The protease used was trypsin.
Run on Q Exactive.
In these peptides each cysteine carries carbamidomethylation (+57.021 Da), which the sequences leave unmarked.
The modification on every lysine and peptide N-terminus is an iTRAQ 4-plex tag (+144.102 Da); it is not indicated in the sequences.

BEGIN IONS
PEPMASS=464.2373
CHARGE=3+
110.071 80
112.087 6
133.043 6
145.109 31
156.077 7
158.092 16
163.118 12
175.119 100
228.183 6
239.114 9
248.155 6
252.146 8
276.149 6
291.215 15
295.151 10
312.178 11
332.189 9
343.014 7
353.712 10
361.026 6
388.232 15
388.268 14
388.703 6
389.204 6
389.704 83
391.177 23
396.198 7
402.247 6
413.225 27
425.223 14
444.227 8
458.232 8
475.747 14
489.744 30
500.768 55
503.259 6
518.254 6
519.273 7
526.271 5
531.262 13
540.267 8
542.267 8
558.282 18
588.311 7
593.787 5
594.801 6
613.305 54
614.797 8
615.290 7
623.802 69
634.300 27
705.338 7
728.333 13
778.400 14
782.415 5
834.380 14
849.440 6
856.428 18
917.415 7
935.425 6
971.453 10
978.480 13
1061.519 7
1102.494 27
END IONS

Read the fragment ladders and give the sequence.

Neutral precursor mass: 1389.690 Da, from m/z 464.2373 at charge 3+.

The y series goes from the C-terminus, and its starting value is water plus a proton (19.018):
y1 175.119: +156.101 = R
y2 312.178: +137.059 = H
y3 413.225: +101.047 = T
y4 542.267: +129.042 = E
y5 613.305: +71.038 = A
y6 728.333: +115.028 = D
MH+ minus the last y ion: 662.36 = an unread stretch

From the N-terminus, the b series, with one proton (1.007) as its origin:
b1 276.149: +275.142 = M with the terminal +144.10
b2 391.177: +115.028 = D
b4 778.400: +387.223 = maybe D + K(+144.10); order not shown
b5 849.440: +71.040 = A
b6 978.480: +129.040 = E
MH+ minus water minus the last b ion: 394.21 = an unread stretch

Between the cleavages of b 391.177 and y 728.333, by the precursor mass: 272.19 = K(+144.10)

The match is MDKDAETHR (calculated mass 1389.691 Da).

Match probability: 0.99
Marked peaks: {"110.071": "imm(H)", "112.087": "imm(R-NH3)", "145.109": "intact tag", "158.092": "y1-NH3", "175.119": "y1", "239.114": "internal TH", "248.155": "a1", "276.149": "b1", "295.151": "y2-NH3", "312.178": "y2", "332.189": "b3++", "388.232": "internal DK", "389.704": "b4++", "391.177": "b2", "396.198": "y3-NH3", "413.225": "y3", "425.223": "b5++", "458.232": "parent-H2O+++", "489.744": "b6++", "500.768": "y7++", "503.259": "internal DKD", "531.262": "b7-H2O++", "540.267": "b7++", "542.267": "y4", "558.282": "y8++", "588.311": "internal KDAE", "613.305": "y5", "728.333": "y6", "778.400": "b4", "849.440": "b5", "978.480": "b6", "1061.519": "b7-H2O"}